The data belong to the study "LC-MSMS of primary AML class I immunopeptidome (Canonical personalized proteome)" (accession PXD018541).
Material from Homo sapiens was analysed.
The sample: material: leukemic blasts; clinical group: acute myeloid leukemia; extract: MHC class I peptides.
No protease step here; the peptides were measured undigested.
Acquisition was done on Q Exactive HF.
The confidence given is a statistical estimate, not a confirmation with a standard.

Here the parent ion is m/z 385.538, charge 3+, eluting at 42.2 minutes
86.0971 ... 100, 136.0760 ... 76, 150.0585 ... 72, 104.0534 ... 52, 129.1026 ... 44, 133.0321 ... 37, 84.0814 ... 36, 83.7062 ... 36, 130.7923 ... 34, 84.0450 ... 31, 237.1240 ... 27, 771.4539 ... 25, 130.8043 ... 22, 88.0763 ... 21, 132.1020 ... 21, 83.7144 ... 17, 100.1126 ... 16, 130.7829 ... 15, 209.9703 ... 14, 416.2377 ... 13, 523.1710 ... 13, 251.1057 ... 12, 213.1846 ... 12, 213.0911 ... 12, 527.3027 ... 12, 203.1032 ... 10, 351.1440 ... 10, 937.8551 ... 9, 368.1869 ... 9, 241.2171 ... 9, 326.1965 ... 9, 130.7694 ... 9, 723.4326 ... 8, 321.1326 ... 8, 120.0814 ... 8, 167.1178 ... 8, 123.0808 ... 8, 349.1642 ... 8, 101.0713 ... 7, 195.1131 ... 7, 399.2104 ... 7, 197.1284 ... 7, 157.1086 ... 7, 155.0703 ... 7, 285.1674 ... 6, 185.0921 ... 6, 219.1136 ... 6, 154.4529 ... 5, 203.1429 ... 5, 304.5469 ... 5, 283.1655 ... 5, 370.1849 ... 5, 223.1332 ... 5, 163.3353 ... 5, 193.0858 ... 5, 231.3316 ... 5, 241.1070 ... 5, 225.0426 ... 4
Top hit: RQNKLTYTM [0.99]
Mods: none
Formula: C49H83N15O15S
Intensity explained: 43%
Neutral mass: 1153.592 Da
Matched peaks: 150.0585 (y1+), 251.1057 (y2+), 285.1674 (b2+), 399.2104 (b3+), 527.3027 (b4+), 370.1849 (y6-NH3++), 723.4326 (b6-H2O+), 84.0450 (immonium Q-NH3), 84.0814 (immonium K-NH3), 86.0971 (immonium L/I), 101.0713 (immonium Q), 104.0534 (immonium M), 136.0760 (immonium Y)